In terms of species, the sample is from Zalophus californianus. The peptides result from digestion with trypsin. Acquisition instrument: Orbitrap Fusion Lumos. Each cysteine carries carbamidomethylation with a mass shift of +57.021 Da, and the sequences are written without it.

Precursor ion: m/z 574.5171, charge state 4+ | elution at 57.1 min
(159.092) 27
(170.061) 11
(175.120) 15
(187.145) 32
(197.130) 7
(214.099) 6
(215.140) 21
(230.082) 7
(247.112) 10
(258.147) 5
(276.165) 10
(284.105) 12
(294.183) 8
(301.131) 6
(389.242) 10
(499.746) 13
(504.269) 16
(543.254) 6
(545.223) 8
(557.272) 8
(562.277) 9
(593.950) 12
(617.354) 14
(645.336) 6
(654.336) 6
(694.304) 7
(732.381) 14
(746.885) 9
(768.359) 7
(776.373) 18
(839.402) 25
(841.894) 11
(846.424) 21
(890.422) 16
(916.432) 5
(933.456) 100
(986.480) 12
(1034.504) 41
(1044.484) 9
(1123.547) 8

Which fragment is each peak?
294.18 y2+ | 197.13 y3++ | 645.34 y5+ | 986.48 y8+ | 1123.55 y9+ | 562.28 y9++ | 654.34 y11++ | 776.37 y13++ | 841.89 y14++ | 890.42 y15++ | 593.95 y15+++ | 301.13 b2+ | 284.11 b2-NH3+ | 159.09 imm. W

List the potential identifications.
WNNTPMDEALHFGHHDVFK
Confidence in the match: confident, 99%